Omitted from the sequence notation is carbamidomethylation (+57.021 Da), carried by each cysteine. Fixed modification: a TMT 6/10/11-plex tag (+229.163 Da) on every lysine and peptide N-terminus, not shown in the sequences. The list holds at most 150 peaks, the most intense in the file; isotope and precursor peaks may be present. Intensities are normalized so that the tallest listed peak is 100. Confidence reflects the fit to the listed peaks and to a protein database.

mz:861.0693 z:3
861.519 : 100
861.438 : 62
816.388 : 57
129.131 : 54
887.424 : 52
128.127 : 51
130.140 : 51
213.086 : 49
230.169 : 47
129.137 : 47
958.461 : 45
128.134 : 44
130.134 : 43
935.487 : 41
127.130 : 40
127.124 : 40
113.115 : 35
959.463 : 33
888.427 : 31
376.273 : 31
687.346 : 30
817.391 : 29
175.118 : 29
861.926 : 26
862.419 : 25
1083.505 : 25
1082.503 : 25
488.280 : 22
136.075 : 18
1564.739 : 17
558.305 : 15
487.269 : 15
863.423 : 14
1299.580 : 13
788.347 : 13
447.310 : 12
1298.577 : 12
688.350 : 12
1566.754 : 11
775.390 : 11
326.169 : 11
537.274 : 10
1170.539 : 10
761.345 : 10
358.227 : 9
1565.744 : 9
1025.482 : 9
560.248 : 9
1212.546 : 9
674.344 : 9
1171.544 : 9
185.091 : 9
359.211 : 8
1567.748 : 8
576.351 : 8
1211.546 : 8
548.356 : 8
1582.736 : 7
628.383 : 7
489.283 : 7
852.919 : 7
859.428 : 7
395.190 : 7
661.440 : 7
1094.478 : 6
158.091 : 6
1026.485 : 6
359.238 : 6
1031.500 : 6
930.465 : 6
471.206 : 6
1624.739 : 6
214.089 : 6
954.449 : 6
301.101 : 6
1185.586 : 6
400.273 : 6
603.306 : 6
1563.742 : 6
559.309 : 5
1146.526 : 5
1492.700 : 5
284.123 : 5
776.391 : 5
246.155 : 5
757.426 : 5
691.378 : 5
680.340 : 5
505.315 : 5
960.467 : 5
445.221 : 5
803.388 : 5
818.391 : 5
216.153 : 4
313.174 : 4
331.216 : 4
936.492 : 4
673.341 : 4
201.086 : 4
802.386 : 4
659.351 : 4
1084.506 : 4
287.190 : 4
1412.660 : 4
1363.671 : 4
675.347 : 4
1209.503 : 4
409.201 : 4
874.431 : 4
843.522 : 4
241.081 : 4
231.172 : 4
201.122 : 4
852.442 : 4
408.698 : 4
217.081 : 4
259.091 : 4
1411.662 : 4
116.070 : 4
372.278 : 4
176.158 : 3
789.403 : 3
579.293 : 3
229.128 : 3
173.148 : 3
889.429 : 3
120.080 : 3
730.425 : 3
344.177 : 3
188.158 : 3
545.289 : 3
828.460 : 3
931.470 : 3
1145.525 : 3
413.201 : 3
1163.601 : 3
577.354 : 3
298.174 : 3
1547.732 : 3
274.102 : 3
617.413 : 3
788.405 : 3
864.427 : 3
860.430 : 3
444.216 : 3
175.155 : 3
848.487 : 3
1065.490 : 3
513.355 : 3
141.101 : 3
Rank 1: QEAEEAAPDLSEGYSTADELAR
Posterior probability: 99%
Close rivals: none in contention
Error: -6.6 ppm; Bonds covered: 19 of 21; Measured neutral mass: 2580.186 Da; Order taken from the database: P8-D9, Y14-S15
Interpreted peaks: 127.124 -> reporter, 127.130 -> reporter, 128.127 -> reporter, 128.134 -> reporter, 129.131 -> reporter, 129.137 -> reporter, 130.134 -> reporter, 130.140 -> reporter, 136.075 -> Imm-Y, 158.091 -> y1-NH3+, 175.118 -> y1+, 229.128 -> y2-NH3+, 230.169 -> intact tag, 231.172 -> intact tag isotope, 246.155 -> y2+, 274.102 -> int SEG, 284.123 -> int APD, 326.169 -> int PDL, 358.227 -> b1+, 359.238 -> y3+, 413.201 -> int PDLS, 487.269 -> b2+, 488.280 -> y4+, 489.283 -> y4+ isotope, 558.305 -> b3+, 559.309 -> b3+ isotope, 603.306 -> y5+, 659.351 -> a4+, 674.344 -> y6+, 675.347 -> y6+ isotope, 687.346 -> b4+, 688.350 -> b4+ isotope, 775.390 -> y7+, 776.391 -> y7+ isotope, 816.388 -> b5+, 817.391 -> b5+ isotope, 818.391 -> b5+ 2nd isotope, 859.428 -> a6+, 860.430 -> a6+ isotope, 887.424 -> b6+, 888.427 -> b6+ isotope, 889.429 -> b6+ 2nd isotope, 930.465 -> a7+, 931.470 -> a7+ isotope, 958.461 -> b7+, 959.463 -> b7+ isotope, 960.467 -> b7+ 2nd isotope, 1025.482 -> y9+, 1026.485 -> y9+ isotope, 1082.503 -> y10+, 1083.505 -> y10+ isotope, 1084.506 -> y10+ 2nd isotope, 1170.539 -> b9+, 1171.544 -> b9+ isotope, 1211.546 -> y11+, 1212.546 -> y11+ isotope, 1298.577 -> y12+, 1299.580 -> y12+ isotope, 1411.662 -> y13+, 1412.660 -> y13+ isotope

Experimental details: The enzyme used for digestion was trypsin. These are HCD spectra.